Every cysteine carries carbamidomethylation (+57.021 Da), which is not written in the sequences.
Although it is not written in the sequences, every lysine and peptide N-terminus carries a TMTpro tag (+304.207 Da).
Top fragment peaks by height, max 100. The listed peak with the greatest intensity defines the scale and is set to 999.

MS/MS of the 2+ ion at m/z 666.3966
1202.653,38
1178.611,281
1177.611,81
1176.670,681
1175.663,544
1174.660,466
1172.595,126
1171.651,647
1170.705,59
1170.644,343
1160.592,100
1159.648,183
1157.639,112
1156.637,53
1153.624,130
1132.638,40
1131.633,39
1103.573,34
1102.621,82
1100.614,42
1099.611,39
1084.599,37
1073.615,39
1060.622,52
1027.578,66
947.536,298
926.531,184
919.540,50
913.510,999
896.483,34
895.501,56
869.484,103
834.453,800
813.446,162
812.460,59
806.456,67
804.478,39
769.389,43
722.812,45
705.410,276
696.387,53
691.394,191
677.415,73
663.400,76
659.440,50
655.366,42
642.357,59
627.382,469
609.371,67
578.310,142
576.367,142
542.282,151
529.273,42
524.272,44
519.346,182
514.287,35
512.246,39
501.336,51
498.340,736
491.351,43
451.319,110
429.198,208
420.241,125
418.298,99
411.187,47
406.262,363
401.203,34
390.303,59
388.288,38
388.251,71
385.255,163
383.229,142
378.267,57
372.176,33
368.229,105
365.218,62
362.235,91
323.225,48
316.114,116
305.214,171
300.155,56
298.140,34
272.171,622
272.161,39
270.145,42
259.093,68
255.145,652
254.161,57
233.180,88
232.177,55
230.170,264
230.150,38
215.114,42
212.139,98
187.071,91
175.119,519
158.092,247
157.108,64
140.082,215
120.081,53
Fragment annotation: y1 +R (175.119); y2 +P (272.171); y3 +L (385.255); y4 +L (498.340); y5 +E (627.382); y7 +GE (813.446); y8 +I (926.531); b1 +T (406.262); b2 +I (519.346); b3 +G (576.367); b4 +E (705.410); b5 +E (834.453); b6 +L (947.536); b7 +L (1060.622); y1-H2O (157.108); y1-NH3 (158.092); y2-H2O (254.161); y2-NH3 (255.145); y3-NH3 (368.229); y5-H2O (609.371); b2-H2O (501.336); a1 (378.267); a2 (491.351); a4 (677.415); a5 (806.456); a6 (919.540); internal IGE (300.155); internal GEE (316.114); internal EEL (372.176); internal IGEE (429.198); cleaved tag (305.214)
Candidate: TIGEELLPR
Est. probability: 0.99
Chemical formula: C53[13C]7H103N13[15N]2O18; Precursor mass error: +0.4 ppm; Matched intensity: 45%; Cleavages seen: 8 of 8; Protein's organism: Rattus norvegicus

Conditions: The specimen is from Rattus norvegicus. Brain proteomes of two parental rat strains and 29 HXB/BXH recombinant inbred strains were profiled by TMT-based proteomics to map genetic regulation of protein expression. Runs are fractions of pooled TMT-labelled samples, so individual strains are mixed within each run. Experimental condition: material: whole brain. Digest: trypsin. The peptide ions were fragmented by HCD; the mass spectrometer was Orbitrap Fusion.